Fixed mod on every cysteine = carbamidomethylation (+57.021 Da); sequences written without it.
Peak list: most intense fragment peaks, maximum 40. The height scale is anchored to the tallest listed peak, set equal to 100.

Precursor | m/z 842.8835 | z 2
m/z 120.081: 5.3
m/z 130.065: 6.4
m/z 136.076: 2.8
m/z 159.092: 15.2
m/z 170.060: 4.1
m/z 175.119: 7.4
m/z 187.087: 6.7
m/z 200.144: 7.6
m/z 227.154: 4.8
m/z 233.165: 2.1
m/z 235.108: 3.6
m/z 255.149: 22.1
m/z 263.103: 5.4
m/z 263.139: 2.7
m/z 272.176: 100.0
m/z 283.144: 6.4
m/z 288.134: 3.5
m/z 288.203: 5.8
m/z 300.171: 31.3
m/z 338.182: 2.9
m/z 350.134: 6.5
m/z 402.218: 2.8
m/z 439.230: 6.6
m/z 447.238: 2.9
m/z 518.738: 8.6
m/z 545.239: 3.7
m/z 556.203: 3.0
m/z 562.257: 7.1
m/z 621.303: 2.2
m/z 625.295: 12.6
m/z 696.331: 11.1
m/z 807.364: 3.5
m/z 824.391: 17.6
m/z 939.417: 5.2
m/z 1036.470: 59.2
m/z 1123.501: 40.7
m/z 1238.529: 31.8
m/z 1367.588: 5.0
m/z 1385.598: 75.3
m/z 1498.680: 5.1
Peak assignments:
175.12: y1 +R
338.18: y2 +Y
439.23: y3 +T
625.30: y5 +GE
696.33: y6 +A
824.39: y7 +Q
939.42: y8 +D
1036.47: y9 +P
518.74: y9^2
1123.50: y10 +S
1238.53: y11 +D
1385.60: y12 +F
1498.68: y13 +I
300.17: b2 +WI
447.24: b3 +F
807.36: y7-NH3
1367.59: y12-H2O
272.18: a2
235.11: internal FD-CO
263.10: internal FD
350.13: internal FDS
120.08: imm F
136.08: imm Y
159.09: imm W
Assignment: WIFDSPDQAGETYR
Reliability: confident
Runners-up: -
Modified residues: none | Precursor mass error: -0.3 ppm | Share of listed intensity explained: 84% | Backbone bonds with an ion: 12 of 13 | Taxon: Synechocystis sp.

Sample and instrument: The sample is from Synechocystis sp. PCC 6803 substr. GT-I. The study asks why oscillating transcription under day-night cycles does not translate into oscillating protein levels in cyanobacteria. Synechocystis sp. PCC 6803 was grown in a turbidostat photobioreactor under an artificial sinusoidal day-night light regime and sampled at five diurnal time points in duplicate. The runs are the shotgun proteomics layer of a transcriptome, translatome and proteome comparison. Conditions of this sample: strain: PCC 6803 substrain GT-I; material: cells; medium: BG-11; setting: turbidostat photobioreactor, artificial day-night light regime, 7% CO2. The protein sample was treated with trypsin for digestion. MS instrument: Q Exactive HF | fragmentation: HCD.